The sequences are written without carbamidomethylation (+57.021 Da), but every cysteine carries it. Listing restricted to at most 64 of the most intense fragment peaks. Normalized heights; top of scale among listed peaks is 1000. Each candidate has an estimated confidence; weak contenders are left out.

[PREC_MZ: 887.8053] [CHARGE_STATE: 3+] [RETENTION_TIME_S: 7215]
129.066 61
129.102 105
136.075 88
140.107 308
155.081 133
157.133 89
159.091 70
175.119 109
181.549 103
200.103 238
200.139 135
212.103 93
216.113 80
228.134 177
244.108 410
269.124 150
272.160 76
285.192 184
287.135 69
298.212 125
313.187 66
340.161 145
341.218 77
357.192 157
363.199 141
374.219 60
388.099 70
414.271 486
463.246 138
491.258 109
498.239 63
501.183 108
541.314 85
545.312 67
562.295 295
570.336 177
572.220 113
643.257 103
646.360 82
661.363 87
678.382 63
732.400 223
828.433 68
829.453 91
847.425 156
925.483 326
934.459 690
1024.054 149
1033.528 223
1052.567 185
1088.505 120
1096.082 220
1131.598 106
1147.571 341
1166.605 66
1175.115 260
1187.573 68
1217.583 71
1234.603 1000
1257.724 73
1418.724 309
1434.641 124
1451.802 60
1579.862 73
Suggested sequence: AGAISASGPELQGAGHSK(+56.03)LQVTMPGIK [fairly confident]
Modifications: propionylation on K18
Elemental formula: C115H193N33O37S
Precursor error: -0.6 ppm
Matched intensity: 25%
Bonds covered: 13 of 26
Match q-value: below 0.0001
Protein match: Neuroblast differentiation-associated protein AHNAK (AHNAK, Q09666)
Position in protein: 226-252
Organism: Homo sapiens
Precursor neutral mass: 2660.394 Da
Order taken from the database: A1-G2, P9-Q12, G13-A14, G15-H16, S17-V21, P24-K27
Fragment annotation: 414.271 [y4], 545.312 [y5], 646.360 [y6], 1257.724 [y11], 1451.802 [y13], 1579.862 [y15], 1024.054 [y19^2], 1052.567 [y20^2], 1096.082 [y21^2], 1131.598 [y22^2], 1175.115 [y23^2], 129.066 [b2], 200.103 [b3], 313.187 [b4], 129.102 [y1-H2O], 1166.605 [y23-NH3^2], 285.192 [a4], 272.160 [internal-AIS], 341.218 [internal-LQV]

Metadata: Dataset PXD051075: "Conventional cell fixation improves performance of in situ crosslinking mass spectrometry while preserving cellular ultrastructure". Species listed for the study: Escherichia coli and Homo sapiens. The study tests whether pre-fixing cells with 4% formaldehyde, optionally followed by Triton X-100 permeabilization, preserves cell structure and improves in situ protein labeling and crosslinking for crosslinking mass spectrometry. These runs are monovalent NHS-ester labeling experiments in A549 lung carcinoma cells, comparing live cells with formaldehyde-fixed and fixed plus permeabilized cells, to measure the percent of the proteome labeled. Conditions of this sample: strain: A549; material: cells; treatment: no fixation; dose: 1 mM labeling reagent; time: 30 min labeling; medium: Ham's F-12K with 10% FBS. Enzyme: trypsin. Fragmentation by HCD; spectra measured on Orbitrap Eclipse.